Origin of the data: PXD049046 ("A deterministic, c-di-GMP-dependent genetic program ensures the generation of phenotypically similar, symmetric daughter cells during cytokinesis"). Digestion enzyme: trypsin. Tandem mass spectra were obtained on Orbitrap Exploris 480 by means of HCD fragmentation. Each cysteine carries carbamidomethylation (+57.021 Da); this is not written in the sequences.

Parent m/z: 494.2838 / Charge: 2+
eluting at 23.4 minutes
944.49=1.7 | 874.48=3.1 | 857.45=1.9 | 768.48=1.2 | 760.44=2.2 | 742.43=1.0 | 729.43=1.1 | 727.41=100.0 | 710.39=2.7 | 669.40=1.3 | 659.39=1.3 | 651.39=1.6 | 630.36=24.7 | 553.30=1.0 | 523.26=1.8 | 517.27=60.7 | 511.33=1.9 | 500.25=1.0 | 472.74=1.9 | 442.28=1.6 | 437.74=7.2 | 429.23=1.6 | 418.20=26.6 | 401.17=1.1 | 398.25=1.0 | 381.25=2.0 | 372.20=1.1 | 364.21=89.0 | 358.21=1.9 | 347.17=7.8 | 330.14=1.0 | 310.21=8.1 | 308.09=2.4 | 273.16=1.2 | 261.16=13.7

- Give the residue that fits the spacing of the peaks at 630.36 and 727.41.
  Observed difference: 97.05. Matching residue: proline (P). Residue mass: 97.05.

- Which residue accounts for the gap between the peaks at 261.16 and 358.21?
  Peak-to-peak difference 97.05; matches proline (P), residue mass 97.05.

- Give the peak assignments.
  y3 +GDR 347.17; y4 +A 418.20; y5 +V 517.27; y6 +L 630.36; y7 +P 727.41; y7^2 364.21; y8 +F 874.48; y8^2 437.74; b2 +IF 261.16; b3 +P 358.21; y3-NH3 330.14; y4-NH3 401.17; y5-NH3 500.25; y7-NH3 710.39; y8-NH3 857.45; y8-NH3^2 429.23; internal PLV 310.21; internal PLVAGD 553.30

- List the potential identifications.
  IFPLVAGDR, 99%

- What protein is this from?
  diguanylate cyclase (HNV28_36875, A0A7Y4IR32), residues 490 to 498 (shared; other genes: 1).

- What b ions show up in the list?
  b2 and b3.